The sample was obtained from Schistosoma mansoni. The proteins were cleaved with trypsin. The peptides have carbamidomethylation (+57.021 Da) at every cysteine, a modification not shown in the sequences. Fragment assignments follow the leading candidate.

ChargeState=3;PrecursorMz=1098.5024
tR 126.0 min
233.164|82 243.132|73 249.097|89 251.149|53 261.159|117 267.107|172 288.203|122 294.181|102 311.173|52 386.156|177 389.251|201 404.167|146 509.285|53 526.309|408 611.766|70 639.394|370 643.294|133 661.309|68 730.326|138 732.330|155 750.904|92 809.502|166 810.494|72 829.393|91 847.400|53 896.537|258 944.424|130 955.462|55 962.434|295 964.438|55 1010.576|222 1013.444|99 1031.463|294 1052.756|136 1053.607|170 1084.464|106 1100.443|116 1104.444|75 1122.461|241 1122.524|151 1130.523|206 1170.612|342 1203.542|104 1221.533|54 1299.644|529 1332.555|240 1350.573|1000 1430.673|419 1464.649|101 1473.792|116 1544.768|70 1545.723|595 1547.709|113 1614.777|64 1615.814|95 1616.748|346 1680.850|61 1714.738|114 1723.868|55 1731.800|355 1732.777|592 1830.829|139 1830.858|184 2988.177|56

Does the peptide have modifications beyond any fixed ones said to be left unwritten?
No, nothing to report.

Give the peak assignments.
| m/z | ion |
|---|---|
| 288.203 | y2 |
| 389.251 | y3 |
| 526.309 | y4 |
| 639.394 | y5 |
| 809.502 | y7 |
| 896.537 | y8 |
| 1010.576 | y9 |
| 1170.612 | y10 |
| 1299.644 | y11 |
| 1430.673 | y12 |
| 1545.723 | y13 |
| 1616.748 | y14 |
| 1731.800 | y15 |
| 1830.858 | y16 |
| 267.107 | b2 |
| 404.167 | b3 |
| 661.309 | b6 |
| 847.400 | b8 |
| 962.434 | b9 |
| 1122.461 | b10 |
| 1221.533 | b11 |
| 1350.573 | b12 |
| 732.330 | b13^2+ |
| 509.285 | y4-NH3 |
| 1714.738 | y15-NH3 |
| 249.097 | b2-H2O |
| 386.156 | b3-H2O |
| 643.294 | b6-H2O |
| 730.326 | b7-H2O |
| 829.393 | b8-H2O |
| 944.424 | b9-H2O |
| 1104.444 | b10-H2O |
| 1332.555 | b12-H2O |
| 243.132 | int(EL) |
| 251.149 | int(IH) |

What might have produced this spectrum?
EHHGTVSVDCVELVDADMECNSGIIHTIR 99%

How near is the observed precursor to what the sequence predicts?
Error -1.7 ppm vs. calculated m/z 1098.5043.

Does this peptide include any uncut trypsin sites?
No missed cleavages.

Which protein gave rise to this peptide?
Gynecophoral canal protein (A0A3Q0KVH0), residues 202 to 230.

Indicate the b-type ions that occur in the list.
b2, b3, b6, b8, b9, b10, b11, b12 and b13.